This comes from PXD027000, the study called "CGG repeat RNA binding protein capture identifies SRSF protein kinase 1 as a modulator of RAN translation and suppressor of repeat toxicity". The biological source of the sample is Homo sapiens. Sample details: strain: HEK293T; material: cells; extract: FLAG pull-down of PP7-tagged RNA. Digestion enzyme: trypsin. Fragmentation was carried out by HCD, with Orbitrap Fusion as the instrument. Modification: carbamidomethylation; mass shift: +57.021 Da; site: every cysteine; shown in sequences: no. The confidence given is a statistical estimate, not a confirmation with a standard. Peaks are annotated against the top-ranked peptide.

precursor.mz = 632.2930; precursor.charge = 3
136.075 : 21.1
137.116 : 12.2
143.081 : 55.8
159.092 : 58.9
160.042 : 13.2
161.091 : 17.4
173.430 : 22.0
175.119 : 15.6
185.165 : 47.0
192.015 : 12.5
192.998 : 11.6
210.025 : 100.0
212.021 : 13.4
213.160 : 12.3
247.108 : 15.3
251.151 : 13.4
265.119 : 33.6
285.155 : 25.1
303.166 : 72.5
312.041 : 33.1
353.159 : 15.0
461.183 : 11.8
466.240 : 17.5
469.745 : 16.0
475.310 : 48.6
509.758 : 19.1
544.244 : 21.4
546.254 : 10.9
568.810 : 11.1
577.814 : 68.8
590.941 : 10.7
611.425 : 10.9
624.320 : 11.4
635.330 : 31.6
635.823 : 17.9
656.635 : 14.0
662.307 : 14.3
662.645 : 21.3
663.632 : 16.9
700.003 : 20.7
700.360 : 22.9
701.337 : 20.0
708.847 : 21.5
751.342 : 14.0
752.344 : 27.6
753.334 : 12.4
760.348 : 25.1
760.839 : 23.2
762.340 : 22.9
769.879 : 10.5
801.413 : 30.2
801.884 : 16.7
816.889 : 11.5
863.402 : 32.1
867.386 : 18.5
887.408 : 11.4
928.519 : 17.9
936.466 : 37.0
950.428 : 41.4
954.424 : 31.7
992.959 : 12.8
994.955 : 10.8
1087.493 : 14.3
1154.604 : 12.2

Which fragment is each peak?
y4 at 475.310 | y5 +K[Label:13C(6)15N(2)] at 611.425 | y8 +GEM at 928.519 | y10 +PE at 1154.604 | y10²⁺ at 577.814 | y11²⁺ +D at 635.330 | y12²⁺ +M[Oxidation] at 708.847 | y13²⁺ +W at 801.884 | y1-H2O at 137.116 | y10-H2O²⁺ at 568.810 | b3-H2O at 461.183 | a2 at 265.119 | imm. Y at 136.075 | imm. W at 159.092

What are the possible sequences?
EYWM[Oxidation]DPEGEMK[Label:13C(6)15N(2)]PGR[Label:13C(6)15N(4)]K[Label:13C(6)15N(2)]
Probability correct: 99%

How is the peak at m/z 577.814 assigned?
At m/z 577.814 the ion is y10²⁺, which denotes the last 10 residues (PEGEMKPGRK), charge 2+.

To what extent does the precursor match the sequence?
That is an error of -1.5 ppm, since the calculated m/z is 632.2939.

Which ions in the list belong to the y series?
y4, y5, y8, y10, y11, y12 and y13.